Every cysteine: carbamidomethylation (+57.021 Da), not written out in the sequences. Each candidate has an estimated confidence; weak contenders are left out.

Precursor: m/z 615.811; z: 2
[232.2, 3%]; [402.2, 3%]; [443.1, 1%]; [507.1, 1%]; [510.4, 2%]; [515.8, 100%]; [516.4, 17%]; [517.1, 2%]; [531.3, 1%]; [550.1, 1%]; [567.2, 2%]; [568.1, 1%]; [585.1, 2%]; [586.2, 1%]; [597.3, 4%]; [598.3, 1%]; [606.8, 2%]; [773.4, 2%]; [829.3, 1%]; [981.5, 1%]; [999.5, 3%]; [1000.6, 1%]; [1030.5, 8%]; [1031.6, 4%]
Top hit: SLPCELEGLGR
Confidence in the match: very strong
Modified residues: only the fixed ones; Elemental formula: C51H87N15O18S; Share of listed intensity explained: 76%; Bond coverage: 3 of 10; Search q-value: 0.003; Protein: Fumarate hydratase class I (HNR31_003302, A0A7V9Z9D6); Position in protein: 153-163; Termini: one end was not made by the enzyme
Annotated peaks:
[232.2, 3%] <y2>; [402.2, 3%] <y4>; [443.1, 1%] <n/a>; [507.1, 1%] <n/a>; [510.4, 2%] <n/a>; [515.8, 100%] <y9++>; [516.4, 17%] <n/a>; [517.1, 2%] <n/a>; [531.3, 1%] <n/a>; [550.1, 1%] <n/a>; [567.2, 2%] <n/a>; [568.1, 1%] <n/a>; [585.1, 2%] <n/a>; [586.2, 1%] <n/a>; [597.3, 4%] <n/a>; [598.3, 1%] <n/a>; [606.8, 2%] <precursor-H2O++>; [773.4, 2%] <n/a>; [829.3, 1%] <b7>; [981.5, 1%] <b9-H2O>; [999.5, 3%] <b9>; [1000.6, 1%] <b9 isotope>; [1030.5, 8%] <y9>; [1031.6, 4%] <y9 isotope>

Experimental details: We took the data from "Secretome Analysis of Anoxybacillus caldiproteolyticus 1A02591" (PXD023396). Source organism: Thermaerobacillus caldiproteolyticus. Recorded for this sample: strain: 1A02591; material: culture supernatant (secretome); medium: casein medium (0.3% casein, 0.2% yeast extract, artificial seawater, pH 7.5); time: 12 h growth at 55°C; extract: TCA/acetone precipitated proteins, trypsin digest; genome: JAEILW000000000. Digestion enzyme: trypsin. Acquired on LTQ Orbitrap Elite with CID. Fragment m/z values are accurate only to about 0.5.